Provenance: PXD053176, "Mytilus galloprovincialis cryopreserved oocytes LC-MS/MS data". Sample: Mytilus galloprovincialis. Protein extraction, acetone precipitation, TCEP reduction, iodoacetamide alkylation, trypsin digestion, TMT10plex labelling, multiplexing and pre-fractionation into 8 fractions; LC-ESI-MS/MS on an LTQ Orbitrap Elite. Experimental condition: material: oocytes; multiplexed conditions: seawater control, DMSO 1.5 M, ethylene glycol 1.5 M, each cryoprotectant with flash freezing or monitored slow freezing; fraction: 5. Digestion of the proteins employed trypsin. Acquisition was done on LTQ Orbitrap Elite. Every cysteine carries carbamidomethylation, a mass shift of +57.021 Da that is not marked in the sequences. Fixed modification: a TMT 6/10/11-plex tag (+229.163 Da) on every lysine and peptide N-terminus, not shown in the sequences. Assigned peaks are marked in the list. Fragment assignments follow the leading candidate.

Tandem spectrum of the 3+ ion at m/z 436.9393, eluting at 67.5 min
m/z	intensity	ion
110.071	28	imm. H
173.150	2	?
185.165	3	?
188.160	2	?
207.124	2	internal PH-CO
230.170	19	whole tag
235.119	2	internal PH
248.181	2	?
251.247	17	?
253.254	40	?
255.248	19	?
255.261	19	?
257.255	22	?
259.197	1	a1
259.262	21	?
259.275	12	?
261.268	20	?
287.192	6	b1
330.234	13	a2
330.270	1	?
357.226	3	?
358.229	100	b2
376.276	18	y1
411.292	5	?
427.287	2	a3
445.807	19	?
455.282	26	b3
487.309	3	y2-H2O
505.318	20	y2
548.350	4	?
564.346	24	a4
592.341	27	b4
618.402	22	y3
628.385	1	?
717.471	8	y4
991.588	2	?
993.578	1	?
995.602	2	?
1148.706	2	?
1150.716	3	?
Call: GAPHVIEK
Estimated probability: 99%
Mods: only the fixed ones
Chemical formula: C54[13C]8H103N13[15N]2O15
Precursor error: -0.5 ppm
Share of listed intensity explained: 59%
Cleavages seen: 7 of 7
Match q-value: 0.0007
Source protein: Eukaryotic translation initiation factor 3 subunit C (MGAL_10B020145, A0A8B6D4L3)
Order taken from the database: none